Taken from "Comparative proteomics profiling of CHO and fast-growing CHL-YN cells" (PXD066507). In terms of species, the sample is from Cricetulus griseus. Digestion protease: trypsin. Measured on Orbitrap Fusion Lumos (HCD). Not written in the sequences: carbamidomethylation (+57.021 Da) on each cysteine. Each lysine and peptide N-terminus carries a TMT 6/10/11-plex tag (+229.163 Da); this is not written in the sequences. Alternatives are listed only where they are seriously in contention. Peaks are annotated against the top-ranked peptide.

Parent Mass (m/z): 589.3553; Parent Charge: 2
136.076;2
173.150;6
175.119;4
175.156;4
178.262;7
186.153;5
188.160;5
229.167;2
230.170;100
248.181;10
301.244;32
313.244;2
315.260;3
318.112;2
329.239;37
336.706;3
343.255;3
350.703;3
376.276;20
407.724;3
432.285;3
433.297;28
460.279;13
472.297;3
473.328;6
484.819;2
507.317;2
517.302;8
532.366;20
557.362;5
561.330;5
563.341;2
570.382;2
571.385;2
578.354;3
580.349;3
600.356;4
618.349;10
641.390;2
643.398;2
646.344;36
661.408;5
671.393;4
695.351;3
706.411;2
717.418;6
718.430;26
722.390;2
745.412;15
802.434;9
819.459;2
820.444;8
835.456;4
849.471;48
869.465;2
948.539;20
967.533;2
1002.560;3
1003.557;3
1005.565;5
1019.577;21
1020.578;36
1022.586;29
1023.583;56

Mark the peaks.
* 376.276 = y1
* 433.297 = y2
* 532.366 = y3
* 661.408 = y4
* 718.430 = y5
* 849.471 = y6
* 329.239 = b1
* 460.279 = b2
* 517.302 = b3
* 646.344 = b4
* 745.412 = b5
* 802.434 = b6
* 643.398 = y4-H2O
* 301.244 = a1
* 432.285 = a2
* 618.349 = a4
* 717.418 = a5
* 580.349 = prec-H2O²⁺
* 318.112 = int MGE
* 230.170 = tag ion

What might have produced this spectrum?
VMGEVGK
Confidence in the match: very strong

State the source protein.
ATP-citrate synthase (Acly, A0A9J7GE25), residues 390 to 396 (other genes whose proteins hold it: 5).

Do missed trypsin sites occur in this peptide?
None were missed.

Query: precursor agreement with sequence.
The error is +1.5 ppm relative to the theoretical m/z of 589.3544.